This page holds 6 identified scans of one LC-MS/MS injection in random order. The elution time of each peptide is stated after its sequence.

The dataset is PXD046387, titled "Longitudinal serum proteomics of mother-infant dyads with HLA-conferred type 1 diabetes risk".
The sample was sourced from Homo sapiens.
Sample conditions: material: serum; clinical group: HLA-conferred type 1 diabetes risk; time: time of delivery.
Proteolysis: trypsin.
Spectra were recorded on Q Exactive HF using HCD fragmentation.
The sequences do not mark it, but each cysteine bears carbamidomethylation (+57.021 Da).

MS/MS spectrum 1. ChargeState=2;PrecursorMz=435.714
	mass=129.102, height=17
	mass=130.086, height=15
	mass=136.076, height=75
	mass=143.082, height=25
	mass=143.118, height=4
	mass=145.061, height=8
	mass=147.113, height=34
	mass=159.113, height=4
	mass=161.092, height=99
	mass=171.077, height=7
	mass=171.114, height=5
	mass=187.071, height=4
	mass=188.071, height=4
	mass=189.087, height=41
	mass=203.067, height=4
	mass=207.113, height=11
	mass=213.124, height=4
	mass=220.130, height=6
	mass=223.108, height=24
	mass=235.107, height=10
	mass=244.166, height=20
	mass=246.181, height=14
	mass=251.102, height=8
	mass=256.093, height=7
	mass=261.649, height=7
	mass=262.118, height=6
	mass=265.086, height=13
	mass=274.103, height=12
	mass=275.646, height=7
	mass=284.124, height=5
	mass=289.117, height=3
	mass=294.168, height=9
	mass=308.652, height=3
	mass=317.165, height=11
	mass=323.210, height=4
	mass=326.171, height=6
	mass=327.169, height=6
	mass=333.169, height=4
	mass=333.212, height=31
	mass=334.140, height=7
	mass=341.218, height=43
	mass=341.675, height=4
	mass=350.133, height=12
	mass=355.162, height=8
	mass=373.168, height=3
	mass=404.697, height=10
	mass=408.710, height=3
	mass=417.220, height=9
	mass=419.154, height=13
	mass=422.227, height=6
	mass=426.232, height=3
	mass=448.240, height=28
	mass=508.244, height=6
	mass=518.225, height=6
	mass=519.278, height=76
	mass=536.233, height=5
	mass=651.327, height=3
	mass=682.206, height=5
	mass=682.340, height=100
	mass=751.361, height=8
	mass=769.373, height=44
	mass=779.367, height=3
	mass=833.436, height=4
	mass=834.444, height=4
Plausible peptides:
  TSYADSVK, 0.99
Annotated peaks: {"y1-H2O": 129.10, "y1-NH3": 130.09, "immonium Y": 136.08, "y1": 147.11, "a2": 161.09, "b2-H2O": 171.08, "int(AD)": 187.07, "b2": 189.09, "int(DS)": 203.07, "int(YA-CO)": 207.11, "int(SY-CO)": 223.11, "int(YA)": 235.11, "y2": 246.18, "int(SY)": 251.10, "int(ADS-H2O)": 256.09, "int(ADS)": 274.10, "y3": 333.21, "b3-H2O": 334.14, "y6^2": 341.68, "int(YAD)": 350.13, "y4": 448.24, "y5": 519.28, "y6": 682.34, "y7-H2O": 751.36, "y7": 769.37}
RT (min): 8.7

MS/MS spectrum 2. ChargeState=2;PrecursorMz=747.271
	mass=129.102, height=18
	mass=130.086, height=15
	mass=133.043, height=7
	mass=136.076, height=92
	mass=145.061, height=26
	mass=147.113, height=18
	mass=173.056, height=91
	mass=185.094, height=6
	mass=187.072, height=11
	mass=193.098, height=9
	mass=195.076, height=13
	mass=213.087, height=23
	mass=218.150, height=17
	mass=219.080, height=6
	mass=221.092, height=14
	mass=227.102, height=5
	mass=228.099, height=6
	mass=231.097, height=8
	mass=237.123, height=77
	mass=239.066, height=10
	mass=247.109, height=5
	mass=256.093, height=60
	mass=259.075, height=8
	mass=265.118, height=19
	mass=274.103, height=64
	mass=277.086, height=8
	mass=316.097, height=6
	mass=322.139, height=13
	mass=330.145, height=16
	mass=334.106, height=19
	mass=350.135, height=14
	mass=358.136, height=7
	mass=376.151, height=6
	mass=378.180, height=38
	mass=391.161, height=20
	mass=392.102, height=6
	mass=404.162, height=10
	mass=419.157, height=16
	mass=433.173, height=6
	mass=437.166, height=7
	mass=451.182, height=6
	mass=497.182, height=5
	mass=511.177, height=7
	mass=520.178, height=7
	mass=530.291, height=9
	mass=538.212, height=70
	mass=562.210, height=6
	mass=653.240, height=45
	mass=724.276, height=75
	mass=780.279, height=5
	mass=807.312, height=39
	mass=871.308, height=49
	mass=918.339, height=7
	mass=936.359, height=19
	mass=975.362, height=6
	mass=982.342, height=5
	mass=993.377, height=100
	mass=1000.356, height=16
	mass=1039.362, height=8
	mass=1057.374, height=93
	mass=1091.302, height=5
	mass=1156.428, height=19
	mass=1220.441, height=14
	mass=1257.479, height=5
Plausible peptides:
  (+43.01)-ETYGEM(+15.99)ADCCAK, 0.90
Annotated peaks: {"y1-H2O": 129.10, "y1-NH3": 130.09, "immonium C(cam)": 133.04, "immonium Y": 136.08, "a1": 145.06, "y1": 147.11, "b1": 173.06, "int(GE)": 187.07, "int(YG-CO)": 193.10, "y2": 218.15, "int(M(+15.99)A)": 219.08, "int(YG)": 221.09, "int(TY-CO)": 237.12, "int(TY-H2O)": 247.11, "b2-H2O": 256.09, "int(EM(+15.99)-H2O)": 259.08, "int(TY)": 265.12, "b2": 274.10, "int(EM(+15.99))": 277.09, "int(GEM(+15.99)-H2O)": 316.10, "int(TYG)": 322.14, "int(GEM(+15.99))": 334.11, "int(YGE)": 350.14, "y3": 378.18, "b3-H2O": 419.16, "b3": 437.17, "int(TYGE)": 451.18, "y4": 538.21, "y5": 653.24, "y6": 724.28, "y7-CH4SO": 807.31, "y7": 871.31, "y8-CH4SO": 936.36, "y8-H2O": 982.34, "y9-CH4SO": 993.38, "y8": 1000.36, "y9-H2O": 1039.36, "y9": 1057.37, "y10": 1220.44, "y11-CH4SO": 1257.48}
RT (min): 13.2

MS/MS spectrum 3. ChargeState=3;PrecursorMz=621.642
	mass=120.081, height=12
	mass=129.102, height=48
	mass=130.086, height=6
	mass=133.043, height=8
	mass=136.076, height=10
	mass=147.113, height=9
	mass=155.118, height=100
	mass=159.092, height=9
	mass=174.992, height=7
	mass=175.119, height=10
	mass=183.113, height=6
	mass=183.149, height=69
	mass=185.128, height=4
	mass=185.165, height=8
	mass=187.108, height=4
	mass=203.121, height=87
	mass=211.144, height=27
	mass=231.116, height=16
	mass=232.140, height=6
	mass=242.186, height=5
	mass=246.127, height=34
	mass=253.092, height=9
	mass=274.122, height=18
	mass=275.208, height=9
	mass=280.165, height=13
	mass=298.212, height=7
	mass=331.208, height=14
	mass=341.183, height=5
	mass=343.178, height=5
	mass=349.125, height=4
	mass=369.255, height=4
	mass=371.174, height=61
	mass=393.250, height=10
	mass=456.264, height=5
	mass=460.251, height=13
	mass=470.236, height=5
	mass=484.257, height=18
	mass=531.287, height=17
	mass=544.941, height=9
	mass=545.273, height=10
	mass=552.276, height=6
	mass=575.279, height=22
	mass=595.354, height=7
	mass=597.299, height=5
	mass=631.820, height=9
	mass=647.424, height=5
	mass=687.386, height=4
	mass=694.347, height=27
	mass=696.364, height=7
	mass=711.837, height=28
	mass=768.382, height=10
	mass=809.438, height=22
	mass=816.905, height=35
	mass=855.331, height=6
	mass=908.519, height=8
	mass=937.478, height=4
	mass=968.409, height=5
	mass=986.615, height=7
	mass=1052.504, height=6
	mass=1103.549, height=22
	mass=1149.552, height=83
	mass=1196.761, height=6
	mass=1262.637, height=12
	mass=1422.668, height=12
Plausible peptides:
  VMPICLPS(+27.99)KDYAEVGR, 0.90
Annotated peaks: {"immonium C(cam)": 133.04, "immonium Y": 136.08, "y1": 175.12, "a2": 203.12, "b2": 231.12, "y2": 232.14, "y3": 331.21, "int(PS(+27.99)K)": 341.18, "int(PIC)": 371.17, "y4": 460.25, "int(PICL)": 484.26, "y5": 531.29, "y14^3": 544.94, "y14^3 isotope": 545.27, "y10^2": 575.28, "y11^2": 631.82, "y6": 694.35, "y12^2": 711.84, "y13^2": 768.38, "y14^2": 816.91, "y8": 937.48, "y9": 1052.50, "y10": 1149.55, "y11": 1262.64, "y12": 1422.67}
RT (min): 28.8

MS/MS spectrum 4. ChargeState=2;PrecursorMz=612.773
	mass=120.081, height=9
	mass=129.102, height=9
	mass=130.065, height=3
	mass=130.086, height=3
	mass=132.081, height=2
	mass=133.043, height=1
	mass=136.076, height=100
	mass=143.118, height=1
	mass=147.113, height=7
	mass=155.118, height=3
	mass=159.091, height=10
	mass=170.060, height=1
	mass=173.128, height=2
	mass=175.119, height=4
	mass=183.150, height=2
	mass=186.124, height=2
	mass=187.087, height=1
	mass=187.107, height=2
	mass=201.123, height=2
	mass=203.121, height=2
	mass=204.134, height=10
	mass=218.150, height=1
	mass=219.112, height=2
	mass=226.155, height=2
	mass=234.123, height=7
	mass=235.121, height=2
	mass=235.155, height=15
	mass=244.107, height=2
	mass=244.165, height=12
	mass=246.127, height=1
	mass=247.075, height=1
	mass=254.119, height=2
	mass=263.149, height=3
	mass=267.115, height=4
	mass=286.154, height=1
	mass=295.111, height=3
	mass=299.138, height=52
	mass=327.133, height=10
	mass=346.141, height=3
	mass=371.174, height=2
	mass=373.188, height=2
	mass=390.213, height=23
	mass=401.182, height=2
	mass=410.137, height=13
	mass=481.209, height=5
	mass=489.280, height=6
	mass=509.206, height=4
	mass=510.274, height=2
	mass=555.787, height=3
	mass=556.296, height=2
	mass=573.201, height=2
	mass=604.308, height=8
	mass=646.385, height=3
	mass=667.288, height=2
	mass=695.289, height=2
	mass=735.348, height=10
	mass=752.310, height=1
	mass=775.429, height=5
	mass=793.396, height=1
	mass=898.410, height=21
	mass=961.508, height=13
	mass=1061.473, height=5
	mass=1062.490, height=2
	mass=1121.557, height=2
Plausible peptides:
  YYYMDVWGK, 0.99
Annotated peaks: {"y1-H2O": 129.10, "y1-NH3": 130.09, "immonium Y": 136.08, "y1": 147.11, "immonium W": 159.09, "y2-H2O": 186.12, "y2-NH3": 187.11, "y2": 204.13, "int(WG)": 244.11, "int(MD)": 247.08, "int(YM-CO)": 267.12, "int(VW)": 286.15, "int(YM)": 295.11, "a2": 299.14, "b2": 327.13, "int(MDV)": 346.14, "y3-NH3": 373.19, "y3": 390.21, "int(DVW)": 401.18, "int(YMD)": 410.14, "y4": 489.28, "int(YMDV)": 509.21, "int(YYMD)": 573.20, "y5": 604.31, "y6": 735.35, "y7": 898.41, "y8": 1061.47}
RT (min): 30.5

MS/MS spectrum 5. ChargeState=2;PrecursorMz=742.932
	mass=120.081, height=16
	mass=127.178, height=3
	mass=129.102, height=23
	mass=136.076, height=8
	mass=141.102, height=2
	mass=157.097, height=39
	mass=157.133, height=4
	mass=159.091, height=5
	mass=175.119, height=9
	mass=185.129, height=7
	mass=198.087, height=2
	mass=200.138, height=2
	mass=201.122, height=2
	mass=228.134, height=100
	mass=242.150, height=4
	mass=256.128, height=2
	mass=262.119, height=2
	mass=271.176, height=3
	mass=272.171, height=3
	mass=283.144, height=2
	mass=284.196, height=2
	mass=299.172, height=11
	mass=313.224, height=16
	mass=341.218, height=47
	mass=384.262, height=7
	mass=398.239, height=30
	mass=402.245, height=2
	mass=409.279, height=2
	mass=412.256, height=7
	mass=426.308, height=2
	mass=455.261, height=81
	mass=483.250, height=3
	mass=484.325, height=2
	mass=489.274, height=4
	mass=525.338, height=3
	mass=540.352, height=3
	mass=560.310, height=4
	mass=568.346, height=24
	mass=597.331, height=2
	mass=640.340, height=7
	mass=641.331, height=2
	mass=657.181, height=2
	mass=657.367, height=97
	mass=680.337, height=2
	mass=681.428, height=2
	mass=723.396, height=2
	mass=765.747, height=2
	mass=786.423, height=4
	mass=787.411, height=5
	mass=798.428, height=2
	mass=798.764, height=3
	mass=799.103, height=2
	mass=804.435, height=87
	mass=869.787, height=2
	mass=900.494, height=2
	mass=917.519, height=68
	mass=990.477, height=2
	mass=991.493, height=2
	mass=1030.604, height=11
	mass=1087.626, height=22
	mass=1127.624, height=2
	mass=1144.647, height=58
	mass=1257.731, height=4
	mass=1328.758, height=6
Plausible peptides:
  (+43.01)-IALGGLLFPASNLR, 0.90
Annotated peaks: {"immonium F": 120.08, "a1": 129.10, "b1": 157.10, "int(AL-CO)": 157.13, "y1": 175.12, "int(AL)": 185.13, "a2": 200.14, "b2": 228.13, "int(ALG)": 242.15, "int(PAS)": 256.13, "y2-NH3": 271.18, "int(GLL)": 284.20, "int(ALGG)": 299.17, "a3": 313.22, "b3": 341.22, "b4": 398.24, "y3": 402.25, "b5": 455.26, "y4": 489.27, "a6": 540.35, "y5": 560.31, "b6": 568.35, "y6-NH3": 640.34, "y6": 657.37, "b7": 681.43, "y7-H2O": 786.42, "y7-NH3": 787.41, "y7": 804.44, "y8-NH3": 900.49, "y8": 917.52, "y9": 1030.60, "y10": 1087.63, "y11-NH3": 1127.62, "y11": 1144.65, "y12": 1257.73, "y13": 1328.76}
RT (min): 41.4

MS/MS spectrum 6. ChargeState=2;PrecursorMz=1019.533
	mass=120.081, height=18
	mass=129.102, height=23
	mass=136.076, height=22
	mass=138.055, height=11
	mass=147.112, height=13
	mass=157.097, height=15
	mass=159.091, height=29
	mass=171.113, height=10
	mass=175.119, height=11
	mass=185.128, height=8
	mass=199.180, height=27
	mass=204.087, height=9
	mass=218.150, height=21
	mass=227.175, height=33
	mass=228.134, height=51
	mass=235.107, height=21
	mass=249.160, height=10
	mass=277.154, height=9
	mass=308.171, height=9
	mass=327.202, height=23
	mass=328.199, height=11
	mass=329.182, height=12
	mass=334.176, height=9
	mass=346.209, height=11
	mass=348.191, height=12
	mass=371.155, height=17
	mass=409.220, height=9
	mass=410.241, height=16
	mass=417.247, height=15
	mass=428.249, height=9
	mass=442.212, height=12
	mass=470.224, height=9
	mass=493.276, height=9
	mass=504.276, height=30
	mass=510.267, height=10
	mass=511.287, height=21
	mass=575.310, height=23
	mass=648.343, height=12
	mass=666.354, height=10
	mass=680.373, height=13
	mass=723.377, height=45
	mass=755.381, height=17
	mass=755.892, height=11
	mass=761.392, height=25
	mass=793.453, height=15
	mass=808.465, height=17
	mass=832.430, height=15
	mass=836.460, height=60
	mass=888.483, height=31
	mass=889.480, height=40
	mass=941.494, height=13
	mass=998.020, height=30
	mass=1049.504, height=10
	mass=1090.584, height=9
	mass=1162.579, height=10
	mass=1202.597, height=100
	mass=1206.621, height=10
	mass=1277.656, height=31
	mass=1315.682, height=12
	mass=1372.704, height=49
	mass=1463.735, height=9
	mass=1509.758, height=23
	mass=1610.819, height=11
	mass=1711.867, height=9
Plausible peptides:
  (+43.01)-LAVTTHGLPCLAWASAQAK, 0.85
Annotated peaks: {"a1": 129.10, "y1": 147.11, "b1": 157.10, "immonium W": 159.09, "int(AV)": 171.11, "int(LA)": 185.13, "y2": 218.15, "b2": 228.13, "int(HGL)": 308.17, "b3": 327.20, "y3-H2O": 328.20, "y3-NH3": 329.18, "y3": 346.21, "int(THGL)": 409.22, "b4-H2O": 410.24, "y4": 417.25, "b4": 428.25, "int(PCLA)": 442.21, "y5": 504.28, "b5-H2O": 511.29, "y6": 575.31, "b6-H2O": 648.34, "b6": 666.35, "b7": 723.38, "y14^2": 755.38, "y7": 761.39, "a8": 808.47, "y8": 832.43, "b8": 836.46, "y11": 1202.60, "b11": 1206.62, "b12": 1277.66, "y12": 1315.68, "y13": 1372.70, "b13": 1463.74, "y14": 1509.76, "y15": 1610.82, "y16": 1711.87}
RT (min): 35.7